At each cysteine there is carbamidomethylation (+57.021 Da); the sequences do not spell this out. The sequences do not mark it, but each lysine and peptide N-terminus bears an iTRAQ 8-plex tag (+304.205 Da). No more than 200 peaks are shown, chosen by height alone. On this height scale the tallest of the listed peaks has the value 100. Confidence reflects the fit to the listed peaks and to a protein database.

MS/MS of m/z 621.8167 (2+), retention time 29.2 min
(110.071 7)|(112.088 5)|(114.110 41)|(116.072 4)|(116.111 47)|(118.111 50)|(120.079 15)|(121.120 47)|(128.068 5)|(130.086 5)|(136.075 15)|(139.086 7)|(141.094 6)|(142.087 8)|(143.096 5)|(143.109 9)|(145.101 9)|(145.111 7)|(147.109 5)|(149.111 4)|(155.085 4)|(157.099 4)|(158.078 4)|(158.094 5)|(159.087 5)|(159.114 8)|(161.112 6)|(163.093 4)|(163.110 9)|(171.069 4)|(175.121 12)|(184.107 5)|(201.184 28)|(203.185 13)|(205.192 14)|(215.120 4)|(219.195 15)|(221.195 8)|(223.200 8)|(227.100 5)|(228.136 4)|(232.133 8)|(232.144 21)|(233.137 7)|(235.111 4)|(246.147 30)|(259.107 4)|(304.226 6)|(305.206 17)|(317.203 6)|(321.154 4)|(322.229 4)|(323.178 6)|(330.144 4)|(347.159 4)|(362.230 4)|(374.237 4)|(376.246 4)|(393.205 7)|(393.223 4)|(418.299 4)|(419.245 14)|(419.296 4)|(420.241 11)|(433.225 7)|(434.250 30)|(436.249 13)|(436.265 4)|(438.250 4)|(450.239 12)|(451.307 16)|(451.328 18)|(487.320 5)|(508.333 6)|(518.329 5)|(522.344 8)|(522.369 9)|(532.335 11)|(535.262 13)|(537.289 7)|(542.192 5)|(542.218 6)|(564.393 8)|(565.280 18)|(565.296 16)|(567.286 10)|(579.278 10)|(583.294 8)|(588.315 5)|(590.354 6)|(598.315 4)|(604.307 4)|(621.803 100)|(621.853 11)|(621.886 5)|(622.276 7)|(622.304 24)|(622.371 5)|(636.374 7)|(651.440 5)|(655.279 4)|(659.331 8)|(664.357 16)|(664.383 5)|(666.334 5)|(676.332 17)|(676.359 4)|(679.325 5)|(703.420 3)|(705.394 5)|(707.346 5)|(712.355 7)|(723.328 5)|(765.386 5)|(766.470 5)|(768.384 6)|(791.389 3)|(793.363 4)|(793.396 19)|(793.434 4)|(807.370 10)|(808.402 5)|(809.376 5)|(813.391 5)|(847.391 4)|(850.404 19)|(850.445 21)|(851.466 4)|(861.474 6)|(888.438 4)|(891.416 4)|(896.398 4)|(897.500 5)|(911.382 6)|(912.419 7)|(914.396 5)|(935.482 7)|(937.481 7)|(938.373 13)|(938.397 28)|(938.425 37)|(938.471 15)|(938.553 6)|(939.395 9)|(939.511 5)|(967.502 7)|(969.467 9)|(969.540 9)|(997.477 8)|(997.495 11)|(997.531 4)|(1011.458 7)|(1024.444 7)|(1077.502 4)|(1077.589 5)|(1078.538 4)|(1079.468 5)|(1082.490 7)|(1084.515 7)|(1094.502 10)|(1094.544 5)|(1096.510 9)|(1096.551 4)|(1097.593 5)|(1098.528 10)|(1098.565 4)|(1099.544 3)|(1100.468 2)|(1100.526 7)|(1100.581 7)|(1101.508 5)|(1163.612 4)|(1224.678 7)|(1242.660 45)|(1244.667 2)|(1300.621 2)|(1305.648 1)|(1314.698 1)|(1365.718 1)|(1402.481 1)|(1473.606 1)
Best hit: MMPEFQR - highly likely, 90%
Molecular formula: C47[13C]7H87N14[15N]O14S2
Monoisotopic mass: 1241.6204 Da
Precursor mass error: -1.2 ppm
Share of listed intensity explained: 19%
Bonds covered: 5 of 6
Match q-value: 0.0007
Species: Felis catus
Precursor neutral mass: 1241.619 Da
Residues whose order the peaks leave open: F5-Q6
Peak labels: 118.111 is tag reporter | 116.111 is tag reporter | 121.120 is tag reporter | 114.110 is tag reporter | 793.396 is b4 | 676.332 is y5 | 664.357 is b3 | 436.249 is b1 | 450.239 is y3 | 175.121 is y1 | 807.370 is y6 | 567.286 is b2 | 579.278 is y4 | 433.225 is y3-NH3 | 158.094 is y1-NH3 | 765.386 is a4

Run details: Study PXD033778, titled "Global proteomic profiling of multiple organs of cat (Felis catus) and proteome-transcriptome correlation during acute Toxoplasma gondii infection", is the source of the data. Sample source (organism): Felis catus. Conditions of this sample: time: 7 days post-infection. Proteins were digested with trypsin. Note that the instrument was TripleTOF 5600.